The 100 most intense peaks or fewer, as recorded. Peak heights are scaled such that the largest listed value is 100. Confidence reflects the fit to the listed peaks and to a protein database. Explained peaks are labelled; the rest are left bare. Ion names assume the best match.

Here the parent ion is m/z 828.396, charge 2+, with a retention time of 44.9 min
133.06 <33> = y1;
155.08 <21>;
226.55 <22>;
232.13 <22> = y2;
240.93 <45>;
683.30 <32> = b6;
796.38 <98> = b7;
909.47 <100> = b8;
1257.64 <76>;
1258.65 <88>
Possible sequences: {"TSHLDELIENANSVN": 0.90}
Modified residues: none
Formula: C68H110N20O28
Theoretical neutral mass: 1654.7798 Da
Matched intensity: 53%
Source protein: N-alpha-acetyltransferase 35, NatC auxiliary subunit (MAK10, Q02197)
Species: Saccharomyces cerevisiae
Peptide ends: one end was not made by the enzyme

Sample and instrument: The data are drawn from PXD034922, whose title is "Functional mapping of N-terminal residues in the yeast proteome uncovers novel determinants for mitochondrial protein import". Sample species: Saccharomyces cerevisiae. The study tests whether N-terminal acetyltransferases NatA, NatB and NatC bind translating ribosomes that make specific sets of proteins, especially mitochondrial precursors for NatC. Protein A-tagged catalytic subunits (Ard1p, Nat3p, Mak3p) were immunoprecipitated by selective translating ribosome affinity purification, with an untagged strain as control. Co-purified proteins were identified by label-free LC-MS/MS in two independent experiments. Sample conditions: strain: BY4741; material: cells; genotype: MAK3-protein A tagged; treatment: bait Mak3p (NatC); extract: IgG affinity purification of translating ribosomes (sel-TRAP). Protease used: trypsin. Instrument = Q Exactive; fragmentation = HCD.